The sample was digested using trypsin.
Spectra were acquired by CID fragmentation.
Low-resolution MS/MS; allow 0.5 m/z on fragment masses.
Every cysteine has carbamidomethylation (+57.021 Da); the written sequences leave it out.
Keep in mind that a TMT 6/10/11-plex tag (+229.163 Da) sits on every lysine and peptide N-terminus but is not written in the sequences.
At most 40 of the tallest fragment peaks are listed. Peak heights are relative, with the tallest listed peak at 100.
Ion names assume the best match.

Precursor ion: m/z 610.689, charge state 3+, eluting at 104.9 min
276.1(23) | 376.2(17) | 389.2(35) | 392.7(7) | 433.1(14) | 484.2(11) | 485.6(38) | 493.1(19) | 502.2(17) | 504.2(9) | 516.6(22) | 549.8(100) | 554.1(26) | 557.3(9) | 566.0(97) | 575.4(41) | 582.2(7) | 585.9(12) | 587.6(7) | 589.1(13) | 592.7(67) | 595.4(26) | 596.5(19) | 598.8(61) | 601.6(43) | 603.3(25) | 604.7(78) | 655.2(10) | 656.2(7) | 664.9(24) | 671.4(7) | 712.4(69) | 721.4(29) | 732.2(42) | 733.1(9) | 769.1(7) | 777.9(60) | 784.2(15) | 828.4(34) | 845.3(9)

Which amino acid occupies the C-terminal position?
R, that is, arginine.

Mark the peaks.
276.1 y2; 389.2 y3; 502.2 y4; 603.3 y5; 732.2 y6; 845.3 y7; 655.2 b4; 784.2 b5; 392.7 b5++; 493.1 b7++; 549.8 b8++; 664.9 b10++; 721.4 b11++; 777.9 b12++; 828.4 b13++; 671.4 y12-H2O++; 712.4 b11-H2O++; 769.1 b12-H2O++; 484.2 y4-H2O or b7-H2O++; 604.7 precursor-H2O+++; 733.1 y6 isotope

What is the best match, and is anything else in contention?
IQALESNLETLLTR
P(correct): 99%

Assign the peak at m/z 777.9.
m/z 777.9 is assigned as b12++, that is, the first 12 residues (IQALESNLETLL), charge 2+.

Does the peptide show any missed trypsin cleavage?
No.

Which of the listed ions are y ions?
y2, y3, y4, y5, y6 and y7.

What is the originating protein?
TBC1 domain family member 4 (Tbc1d4, Q8BYJ6), residues 1236 to 1249.